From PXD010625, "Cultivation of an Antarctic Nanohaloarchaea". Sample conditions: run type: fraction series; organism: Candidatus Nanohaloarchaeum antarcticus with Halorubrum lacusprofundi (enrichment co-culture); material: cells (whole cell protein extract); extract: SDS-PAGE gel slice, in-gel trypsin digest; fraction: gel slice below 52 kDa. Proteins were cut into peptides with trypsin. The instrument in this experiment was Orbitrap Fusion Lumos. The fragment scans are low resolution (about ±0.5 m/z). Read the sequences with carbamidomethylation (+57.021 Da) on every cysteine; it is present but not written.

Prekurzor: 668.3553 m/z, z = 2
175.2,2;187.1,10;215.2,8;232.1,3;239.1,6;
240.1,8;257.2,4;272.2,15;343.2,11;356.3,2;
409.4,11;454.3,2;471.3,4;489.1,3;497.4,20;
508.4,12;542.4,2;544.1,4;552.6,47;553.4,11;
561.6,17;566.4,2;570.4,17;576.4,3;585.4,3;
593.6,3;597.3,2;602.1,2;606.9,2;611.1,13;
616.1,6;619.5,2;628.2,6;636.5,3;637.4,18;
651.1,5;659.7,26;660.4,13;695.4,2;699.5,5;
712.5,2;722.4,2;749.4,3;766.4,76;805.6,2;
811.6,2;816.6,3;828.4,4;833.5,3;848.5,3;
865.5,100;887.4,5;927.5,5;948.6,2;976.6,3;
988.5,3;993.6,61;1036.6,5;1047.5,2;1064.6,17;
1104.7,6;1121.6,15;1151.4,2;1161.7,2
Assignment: DVQKVEEVHPR
P(correct): 99%
Close rivals: none
Modifications: none
Mass error: +1.3 ppm
Share of listed intensity explained: 82%
Backbone bonds with an ion: 10 of 10
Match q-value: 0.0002
Neutral mass: 1334.696 Da
Peak identities:
175.2,y1
272.2,y2
409.4,y3
508.4,y4
637.4,y5
766.4,y6
865.5,y7
993.6,y8
497.4,y8++
1121.6,y9
561.6,y9++
611.1,y10++
215.2,b2
343.2,b3
471.3,b4
570.4,b5
699.5,b6
828.4,b7
927.5,b8
1064.6,b9
1161.7,b10
749.4,y6-NH3
848.5,y7-NH3
976.6,y8-NH3
1104.7,y9-NH3
552.6,y9-H2O++
454.3,b4-NH3
1047.5,b9-NH3
187.1,a2
1036.6,a9
659.7,p-H2O++